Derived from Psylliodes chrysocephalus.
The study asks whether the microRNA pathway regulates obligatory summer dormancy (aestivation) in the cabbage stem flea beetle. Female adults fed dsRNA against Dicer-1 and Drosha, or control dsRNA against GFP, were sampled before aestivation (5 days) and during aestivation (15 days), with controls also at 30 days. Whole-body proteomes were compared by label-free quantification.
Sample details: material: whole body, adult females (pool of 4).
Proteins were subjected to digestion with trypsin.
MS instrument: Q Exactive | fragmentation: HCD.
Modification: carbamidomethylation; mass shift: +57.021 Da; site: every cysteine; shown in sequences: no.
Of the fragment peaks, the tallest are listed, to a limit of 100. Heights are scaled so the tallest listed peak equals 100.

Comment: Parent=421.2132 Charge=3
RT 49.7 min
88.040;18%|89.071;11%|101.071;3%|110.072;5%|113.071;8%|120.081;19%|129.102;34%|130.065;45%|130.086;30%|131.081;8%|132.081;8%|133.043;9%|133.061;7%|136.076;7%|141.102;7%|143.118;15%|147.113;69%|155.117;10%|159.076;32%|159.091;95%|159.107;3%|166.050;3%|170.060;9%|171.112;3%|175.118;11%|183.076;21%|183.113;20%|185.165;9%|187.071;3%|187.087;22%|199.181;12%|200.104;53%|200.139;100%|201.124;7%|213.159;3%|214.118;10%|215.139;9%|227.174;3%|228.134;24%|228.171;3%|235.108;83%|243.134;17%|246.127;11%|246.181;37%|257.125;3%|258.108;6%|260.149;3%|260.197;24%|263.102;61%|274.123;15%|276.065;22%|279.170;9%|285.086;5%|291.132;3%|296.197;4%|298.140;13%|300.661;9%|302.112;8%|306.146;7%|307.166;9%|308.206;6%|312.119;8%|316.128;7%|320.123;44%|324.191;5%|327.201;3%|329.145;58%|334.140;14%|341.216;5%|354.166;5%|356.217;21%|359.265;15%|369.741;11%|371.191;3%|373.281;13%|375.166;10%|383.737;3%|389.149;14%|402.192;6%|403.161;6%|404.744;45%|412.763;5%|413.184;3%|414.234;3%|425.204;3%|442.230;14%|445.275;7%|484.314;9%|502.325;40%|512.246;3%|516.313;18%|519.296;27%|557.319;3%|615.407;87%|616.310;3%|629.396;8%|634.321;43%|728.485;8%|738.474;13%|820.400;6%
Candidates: {"AQELWDCIVK": "99%"}
Mods: only the fixed ones
Matched intensity: 33%
Organism: Psylliodes chrysocephalus
Observed mass: 1260.618 Da
Peak assignments: {"159.091": "imm(W)", "147.113": "y1", "329.145": "b3", "200.104": "b2", "634.321": "y5", "246.181": "y2", "129.102": "y1-H2O", "130.086": "y1-NH3", "519.296": "y4", "183.076": "b2-NH3", "88.040": "imm(D)", "359.265": "y3", "389.149": "int(DCI)", "442.230": "b4", "133.043": "imm(C(cam))", "312.119": "b3-NH3", "820.400": "y6", "402.192": "y6-NH3(2+)", "414.234": "a4", "260.149": "y4(2+)", "425.204": "b4-NH3", "228.171": "y2-H2O", "616.310": "y5-H2O", "101.071": "imm(Q)", "371.191": "int(QEL)"}